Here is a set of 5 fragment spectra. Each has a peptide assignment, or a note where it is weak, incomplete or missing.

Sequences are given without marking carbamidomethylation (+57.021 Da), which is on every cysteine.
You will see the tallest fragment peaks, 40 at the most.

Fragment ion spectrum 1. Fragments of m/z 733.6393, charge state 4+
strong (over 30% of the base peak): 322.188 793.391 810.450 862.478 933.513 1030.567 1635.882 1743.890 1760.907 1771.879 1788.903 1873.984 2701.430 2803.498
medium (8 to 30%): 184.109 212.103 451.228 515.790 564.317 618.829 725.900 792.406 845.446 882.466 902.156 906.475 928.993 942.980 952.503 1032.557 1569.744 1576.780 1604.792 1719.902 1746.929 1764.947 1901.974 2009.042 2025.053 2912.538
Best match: no confident match

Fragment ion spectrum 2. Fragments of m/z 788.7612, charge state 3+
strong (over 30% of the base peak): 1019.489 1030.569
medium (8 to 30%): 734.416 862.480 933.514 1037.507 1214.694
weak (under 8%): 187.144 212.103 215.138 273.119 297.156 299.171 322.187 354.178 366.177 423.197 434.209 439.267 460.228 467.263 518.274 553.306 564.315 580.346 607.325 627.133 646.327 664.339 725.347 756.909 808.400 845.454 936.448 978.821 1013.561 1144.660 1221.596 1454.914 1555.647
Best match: GPGPGGLQSGQTIALPAQGLIEFR
Confidence: firm
Competing matches: -
Matched peaks: {"int. TI-CO": 187.144, "b3+": 212.103, "int. TI": 215.138, "int. QSG": 273.119, "int. PAQ": 297.156, "int. GLQ": 299.171, "y2+": 322.187, "int. PAQG": 354.178, "b5+": 366.177, "b6+": 423.197, "y3-NH3+": 434.209, "y8++": 467.263, "b7-H2O+": 518.274, "y4+": 564.315, "int. PAQGLI": 580.346, "b8-H2O+": 646.327, "b8+": 664.339, "y6+": 734.416, "b10+": 808.400, "y7-NH3+": 845.454, "y7+": 862.480, "y8+": 933.514, "b11+": 936.448, "b12-H2O+": 1019.489, "y9+": 1030.569, "b12+": 1037.507, "y11+": 1214.694}

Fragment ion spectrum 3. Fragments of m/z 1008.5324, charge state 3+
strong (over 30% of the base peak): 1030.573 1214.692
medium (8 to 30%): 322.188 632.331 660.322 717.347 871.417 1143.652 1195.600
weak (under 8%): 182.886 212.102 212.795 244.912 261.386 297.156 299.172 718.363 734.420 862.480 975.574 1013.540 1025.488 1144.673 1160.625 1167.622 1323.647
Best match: RGGGGFGAGPGPGGLQSGQTIALPAQGLIEFR
Confidence: good
Competing matches: -
Matched peaks: {"int. GPG": 212.102, "int. PAQ": 297.156, "int. GLQ": 299.172, "y2+": 322.188, "a8+": 632.331, "b8+": 660.322, "b9+": 717.347, "y6+": 734.420, "y7+": 862.480, "b11+": 871.417, "y9-NH3+": 1013.540, "b13+": 1025.488, "y9+": 1030.573, "y10+": 1143.652, "b15+": 1195.600, "y11+": 1214.692, "b16+": 1323.647}

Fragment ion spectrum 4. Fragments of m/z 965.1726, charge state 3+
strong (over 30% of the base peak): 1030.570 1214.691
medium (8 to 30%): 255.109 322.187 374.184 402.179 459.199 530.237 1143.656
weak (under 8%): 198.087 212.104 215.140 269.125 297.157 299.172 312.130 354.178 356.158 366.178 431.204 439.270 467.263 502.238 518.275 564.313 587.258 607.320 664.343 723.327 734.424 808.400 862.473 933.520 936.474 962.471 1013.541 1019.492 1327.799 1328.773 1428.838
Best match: (+26)-GGGGFGAGPGPGGLQSGQTIALPAQGLIEFR
Confidence: good
Competing matches: -
Matched peaks: {"b3+": 198.087, "int. GPG": 212.104, "int. TI": 215.140, "b4+": 255.109, "int. GPGG": 269.125, "int. PAQ": 297.157, "int. GLQ": 299.172, "y2+": 322.187, "int. PAQG": 354.178, "int. PGPGG": 366.178, "a5+": 374.184, "b5+": 402.179, "a6+": 431.204, "b6+": 459.199, "y8++": 467.263, "b7+": 530.237, "y4+": 564.313, "b8+": 587.258, "b10-H2O+": 723.327, "y6+": 734.424, "y7+": 862.473, "y8+": 933.520, "y9-NH3+": 1013.541, "y9+": 1030.570, "y10+": 1143.656, "y11+": 1214.691, "y13+": 1428.838}

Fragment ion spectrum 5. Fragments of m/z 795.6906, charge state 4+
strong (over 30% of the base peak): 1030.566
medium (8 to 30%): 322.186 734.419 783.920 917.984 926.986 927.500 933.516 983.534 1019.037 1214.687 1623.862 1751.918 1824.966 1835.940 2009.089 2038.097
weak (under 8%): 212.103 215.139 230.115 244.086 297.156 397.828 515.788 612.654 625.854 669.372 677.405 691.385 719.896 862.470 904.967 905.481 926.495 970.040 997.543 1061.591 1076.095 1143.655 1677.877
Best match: IRQTVN(deam)RGPGLGSTQGQTIALPAQGLIEFR
Confidence: tentative
Competing matches: IRQ(deam)TVNRGPGLGSTQGQTIALPAQGLIEFR - speculative
The fragments leave the site open.
Matched peaks under the best match: {"int. GPG": 212.103, "int. TI": 215.139, "int. QT": 230.115, "int. PAQ": 297.156, "y2+": 322.186, "y9++": 515.788, "b12++": 625.854, "b13++": 669.372, "y5+": 677.405, "b14++": 719.896, "y6+": 734.419, "b15++": 783.920, "y7+": 862.470, "b18-H2O++": 917.984, "b18++": 926.986, "y8+": 933.516, "b19++": 983.534, "b20++": 1019.037, "y9+": 1030.566, "y10+": 1143.655, "y11+": 1214.687, "b16+": 1623.862, "b17+": 1751.918, "y17-H2O+": 1824.966, "b18-NH3+": 1835.940}

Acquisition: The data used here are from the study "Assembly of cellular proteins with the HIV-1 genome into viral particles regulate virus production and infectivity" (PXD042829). The biological material was derived from Homo sapiens. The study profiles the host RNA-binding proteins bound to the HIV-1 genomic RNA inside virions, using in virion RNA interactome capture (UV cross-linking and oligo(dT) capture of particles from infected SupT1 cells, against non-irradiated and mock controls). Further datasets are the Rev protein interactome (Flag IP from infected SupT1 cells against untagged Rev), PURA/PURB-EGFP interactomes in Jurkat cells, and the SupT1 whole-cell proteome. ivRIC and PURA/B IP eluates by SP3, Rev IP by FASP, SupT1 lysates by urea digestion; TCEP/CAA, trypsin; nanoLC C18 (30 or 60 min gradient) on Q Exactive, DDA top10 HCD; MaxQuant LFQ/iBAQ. Proteolysis: trypsin. Run on Q Exactive. Fragment peaks have been charge-reduced to 1+ wherever their charge could be determined.